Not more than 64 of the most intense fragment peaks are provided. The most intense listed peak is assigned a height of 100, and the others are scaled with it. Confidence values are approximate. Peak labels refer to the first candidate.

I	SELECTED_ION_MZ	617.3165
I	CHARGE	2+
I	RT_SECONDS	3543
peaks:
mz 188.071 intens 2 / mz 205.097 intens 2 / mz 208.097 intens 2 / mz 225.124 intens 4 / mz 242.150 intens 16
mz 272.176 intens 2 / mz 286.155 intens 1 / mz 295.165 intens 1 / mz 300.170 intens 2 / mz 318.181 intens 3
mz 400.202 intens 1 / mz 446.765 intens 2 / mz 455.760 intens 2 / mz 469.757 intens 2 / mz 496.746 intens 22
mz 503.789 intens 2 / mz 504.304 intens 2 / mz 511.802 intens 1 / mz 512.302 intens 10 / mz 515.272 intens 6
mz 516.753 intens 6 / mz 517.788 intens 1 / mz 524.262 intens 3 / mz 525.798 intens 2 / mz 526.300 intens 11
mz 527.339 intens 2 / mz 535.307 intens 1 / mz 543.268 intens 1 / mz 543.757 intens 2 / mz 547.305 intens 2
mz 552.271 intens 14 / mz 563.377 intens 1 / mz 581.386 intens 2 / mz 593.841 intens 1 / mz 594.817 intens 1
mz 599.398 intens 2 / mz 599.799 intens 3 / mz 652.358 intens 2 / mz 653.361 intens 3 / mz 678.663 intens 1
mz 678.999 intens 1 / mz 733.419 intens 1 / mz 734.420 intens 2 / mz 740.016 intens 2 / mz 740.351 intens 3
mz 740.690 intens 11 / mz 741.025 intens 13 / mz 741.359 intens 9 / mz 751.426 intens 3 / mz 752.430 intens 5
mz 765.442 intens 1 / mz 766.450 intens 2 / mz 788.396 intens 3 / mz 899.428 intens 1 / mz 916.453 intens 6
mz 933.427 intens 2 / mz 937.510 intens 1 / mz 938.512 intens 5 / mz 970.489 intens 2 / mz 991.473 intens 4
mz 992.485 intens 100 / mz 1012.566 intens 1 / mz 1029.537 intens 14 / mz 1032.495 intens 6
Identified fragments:
205.097 y1
318.181 y2
992.485 y7
496.746 y7++
242.150 b2
916.453 b7
1029.537 b8
515.272 b8++
300.170 y2-H2O
225.124 b2-NH3
899.428 b7-NH3
788.396 internal PERYEL
Best candidate: LQPERYELW (strong)
Theoretical neutral mass: 1232.6190 Da | Organism: Homo sapiens | Measured neutral mass: 1232.618 Da | Order not shown by the fragments: L1-Q2, P3-E7
Probable second peptide in the scan: GRYFKVWLY, charge 2, m/z 616.33; its peaks: y2 295.165, b4 524.262, b5 652.358, b6 751.426, b7 937.510

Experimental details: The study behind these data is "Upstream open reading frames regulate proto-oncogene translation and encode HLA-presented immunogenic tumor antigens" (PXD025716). Sample origin: Homo sapiens. Sample conditions: material: CD34-enriched hematopoietic progenitor cells from mobilized blood; clinical group: benign (no hematological malignancy); extract: HLA class I peptides (W6/32 immunoaffinity); method: nano-LC-MS/MS, Orbitrap Fusion Lumos, CID, positive. No protease step here; the peptides were measured undigested. Fragmentation method: CID.